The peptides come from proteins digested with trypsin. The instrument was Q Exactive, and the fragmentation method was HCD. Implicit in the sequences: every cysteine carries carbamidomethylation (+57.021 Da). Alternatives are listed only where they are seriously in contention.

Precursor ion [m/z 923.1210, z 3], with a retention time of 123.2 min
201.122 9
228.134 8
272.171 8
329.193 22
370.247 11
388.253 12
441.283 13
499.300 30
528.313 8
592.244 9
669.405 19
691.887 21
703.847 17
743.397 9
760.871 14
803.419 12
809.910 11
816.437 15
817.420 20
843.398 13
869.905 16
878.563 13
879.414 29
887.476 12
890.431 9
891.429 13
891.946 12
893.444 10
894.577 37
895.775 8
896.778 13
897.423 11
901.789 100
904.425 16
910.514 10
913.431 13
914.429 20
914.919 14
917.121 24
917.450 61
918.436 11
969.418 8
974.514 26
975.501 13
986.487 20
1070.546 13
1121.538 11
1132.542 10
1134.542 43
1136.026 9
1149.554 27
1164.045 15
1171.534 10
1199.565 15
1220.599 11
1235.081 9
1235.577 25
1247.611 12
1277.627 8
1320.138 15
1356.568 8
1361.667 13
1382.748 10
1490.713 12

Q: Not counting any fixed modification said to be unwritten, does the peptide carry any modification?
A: Yes, the peptide bears oxidation on M19.

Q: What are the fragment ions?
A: y2+ at 272.171, y3+ at 329.193, y5+ at 499.300, y7+ at 669.405, y8+ at 816.437, y9+ at 887.476, y10+ at 974.514, y11+ at 1134.542, y12+ at 1247.611, y13+ at 1361.667, y14+ at 1490.713, y15++ at 809.910, y16++ at 891.429, y21++ at 1164.045, y22++ at 1199.565, y23++ at 1235.081, y25++ at 1320.138, b4+ at 370.247, b5+ at 441.283, b6+ at 528.313, b8+ at 743.397, b10+ at 986.487, b11+ at 1149.554, b12+ at 1277.627, b13++ at 703.847, b14++ at 760.871, b15++ at 817.420, b16++ at 897.423, y10-CH4SO+ at 910.514, y11-CH4SO+ at 1070.546, b11-NH3+ at 1132.542, parent-CH4SO+++ at 901.789, parent-H2O+++ at 917.121, parent-NH3+++ at 917.450, int NL at 228.134

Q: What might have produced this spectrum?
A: KGLAASSQNEYKENLCSAM(+15.99)GIGIGPR
Estimated probability: 99%

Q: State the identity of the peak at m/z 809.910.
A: The annotation at m/z 809.910 is y15++, which stands for the last 15 residues (KENLCSAMGIGIGPR), charge 2+.

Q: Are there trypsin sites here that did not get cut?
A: It contains 2, located after K1 and K12.

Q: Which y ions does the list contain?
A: y2, y3, y5, y7, y8, y9, y10, y11, y12, y13, y14, y15, y16, y21, y22, y23 and y25.

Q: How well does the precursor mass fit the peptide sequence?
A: Calculated m/z: 923.1216; error: -0.6 ppm.